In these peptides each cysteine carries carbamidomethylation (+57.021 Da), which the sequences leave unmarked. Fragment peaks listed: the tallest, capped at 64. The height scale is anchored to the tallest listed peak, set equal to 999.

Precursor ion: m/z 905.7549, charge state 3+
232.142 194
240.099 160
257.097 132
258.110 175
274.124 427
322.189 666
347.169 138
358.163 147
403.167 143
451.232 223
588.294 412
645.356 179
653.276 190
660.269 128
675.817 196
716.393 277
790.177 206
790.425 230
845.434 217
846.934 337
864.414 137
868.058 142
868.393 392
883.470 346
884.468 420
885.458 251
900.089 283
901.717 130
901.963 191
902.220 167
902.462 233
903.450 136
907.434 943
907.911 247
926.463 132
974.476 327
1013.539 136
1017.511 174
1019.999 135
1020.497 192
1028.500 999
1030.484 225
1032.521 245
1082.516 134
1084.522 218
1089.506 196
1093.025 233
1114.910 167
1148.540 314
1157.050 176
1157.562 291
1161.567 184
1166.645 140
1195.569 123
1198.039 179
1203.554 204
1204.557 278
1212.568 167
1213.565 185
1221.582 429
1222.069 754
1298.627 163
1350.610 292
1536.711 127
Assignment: LCEQEPLSTVSVFNDEEKHEFR with a sodium ion in place of a proton (+21.982 Da); the site is not settled
Match confidence: fairly confident
Not ruled out: nothing close
Observed mass: 2714.243 Da
Labelled peaks:
m/z 274.124: b2
m/z 322.189: y2
m/z 403.167: b3
m/z 451.232: y3
m/z 588.294: y4
m/z 675.817: y10^2
m/z 716.393: y5
m/z 845.434: y6
m/z 868.058: y21^3
m/z 868.393: y21^3 iso1
m/z 900.089: p-NH3^3
m/z 903.450: y15-H2O^2
m/z 974.476: y7
m/z 1017.511: y17^2
m/z 1084.522: y18-NH3^2
m/z 1089.506: y8
m/z 1093.025: y18^2
m/z 1148.540: y19-NH3^2
m/z 1157.050: y19^2
m/z 1203.554: y9
m/z 1204.557: y9 iso1
m/z 1212.568: y20-H2O^2
m/z 1221.582: y20^2
m/z 1350.610: y10
m/z 1536.711: y12

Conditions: The study covers Ixodes scapularis and Oryctolagus cuniculus. The study identifies proteins forming the inner core layer of Ixodes scapularis attachment cement, aiming to find targets whose disruption would prevent tick feeding. Cement was isolated by laser-capture microdissection from cryosections of rabbit skin biopsies at sites where adult female ticks had been attached for 6 h or 24 h, and proteins were identified by LC-MS/MS, with unfed tick mouthparts used for comparison. Experimental condition: extract: urea protein extract, trypsin digest. Protein digestion was performed with trypsin. Mass spectrometer used: Q Exactive HF.